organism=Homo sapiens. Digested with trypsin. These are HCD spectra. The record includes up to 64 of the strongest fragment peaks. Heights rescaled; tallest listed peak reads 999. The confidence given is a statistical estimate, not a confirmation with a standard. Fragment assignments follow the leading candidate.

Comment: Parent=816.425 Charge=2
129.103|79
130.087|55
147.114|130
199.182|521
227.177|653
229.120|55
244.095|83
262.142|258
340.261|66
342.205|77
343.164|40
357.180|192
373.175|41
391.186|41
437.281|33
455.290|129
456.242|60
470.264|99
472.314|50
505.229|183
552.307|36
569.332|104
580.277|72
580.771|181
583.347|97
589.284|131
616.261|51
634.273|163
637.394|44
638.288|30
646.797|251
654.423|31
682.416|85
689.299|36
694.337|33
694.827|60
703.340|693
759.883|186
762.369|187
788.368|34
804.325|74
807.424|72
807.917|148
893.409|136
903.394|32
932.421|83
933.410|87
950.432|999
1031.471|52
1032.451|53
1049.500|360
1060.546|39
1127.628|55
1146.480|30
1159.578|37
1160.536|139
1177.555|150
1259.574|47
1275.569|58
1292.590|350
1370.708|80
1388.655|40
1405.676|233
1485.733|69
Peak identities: 129.10 [y1-H2O], 130.09 [y1-NH3], 147.11 [y1], 199.18 [a2], 227.18 [b2], 229.12 [internal LD], 244.10 [internal DQ], 262.14 [y2], 340.26 [b3], 342.21 [internal LLD], 343.16 [internal DQV], 357.18 [internal LDQ], 373.18 [y3-H2O], 391.19 [y3], 437.28 [b4-H2O], 455.29 [b4], 470.26 [internal LLDQ], 505.23 [y4], 580.28 [y10-H2O++], 580.77 [y10-NH3++], 583.35 [b5], 589.28 [y10++], 616.26 [y5-H2O], 634.27 [y5], 638.29 [y11-NH3++], 646.80 [y11++], 654.42 [a6], 682.42 [b6], 694.34 [y12-H2O++], 694.83 [y12-NH3++], 703.34 [y12++], 759.88 [y13++], 762.37 [y6], 807.42 [parent-H2O++], 807.92 [parent-NH3++], 893.41 [y7], 932.42 [y8-H2O], 933.41 [y8-NH3], 950.43 [y8], 1049.50 [y9], 1127.63 [b10], 1160.54 [y10-NH3], 1177.56 [y10], 1275.57 [y11-NH3], 1292.59 [y11], 1370.71 [b12], 1388.66 [y12-NH3], 1405.68 [y12], 1485.73 [b13]
Best match: LLLDQVGMKENEDK
Assignment confidence: confident, 99%
Elemental formula: C69H118N18O25S
Theoretical neutral mass: 1630.8236 Da
Share of listed intensity explained: 92%
Cleavages seen: 13 of 13
From protein: Natural cytotoxicity triggering receptor 3 ligand 1 (NCR3LG1, Q68D85)
Protein positions: 147-160
Organism: Homo sapiens
Observed mass: 1630.835 Da
Order taken from the database: none